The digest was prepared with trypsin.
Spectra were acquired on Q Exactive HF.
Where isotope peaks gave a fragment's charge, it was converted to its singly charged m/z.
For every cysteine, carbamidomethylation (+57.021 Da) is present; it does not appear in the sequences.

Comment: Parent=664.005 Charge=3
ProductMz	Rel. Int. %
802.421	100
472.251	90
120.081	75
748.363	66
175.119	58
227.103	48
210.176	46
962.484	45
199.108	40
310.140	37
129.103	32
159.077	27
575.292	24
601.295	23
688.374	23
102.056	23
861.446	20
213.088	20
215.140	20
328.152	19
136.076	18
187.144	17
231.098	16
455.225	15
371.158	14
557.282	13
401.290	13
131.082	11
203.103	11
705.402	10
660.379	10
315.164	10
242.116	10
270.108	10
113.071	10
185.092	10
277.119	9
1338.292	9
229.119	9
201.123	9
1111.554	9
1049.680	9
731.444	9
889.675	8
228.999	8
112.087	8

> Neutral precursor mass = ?
Take the m/z, subtract 1.00728, multiply what remains by 3, and you get 1988.993 Da.

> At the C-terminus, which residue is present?
That is arginine (R).

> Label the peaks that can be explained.
102.06 -> Imm-E, 112.09 -> Imm-R-NH3, 120.08 -> Imm-F, 131.08 -> int AS-CO, 136.08 -> Imm-Y, 159.08 -> int AS, 175.12 -> y(1), 187.14 -> int TL-CO, 199.11 -> int PE-CO, 201.12 -> int SL, 203.10 -> int ET-CO, 213.09 -> int ET-H2O, 215.14 -> int TL, 227.10 -> int PE, 231.10 -> int ET, 277.12 -> int FE, 310.14 -> int PET-H2O, 315.16 -> int SLN, 328.15 -> int PET, 455.23 -> y(4)-NH3, 472.25 -> y(4), 557.28 -> b(5)-H2O, 575.29 -> b(5), 601.30 -> y(5), 660.38 -> a(6), 688.37 -> b(6), 748.36 -> y(6), 802.42 -> b(7), 861.45 -> y(7), 962.48 -> y(8), 1111.55 -> b(10)-H2O

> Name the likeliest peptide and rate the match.
* RYPASLNPETLFEPAER - 0.99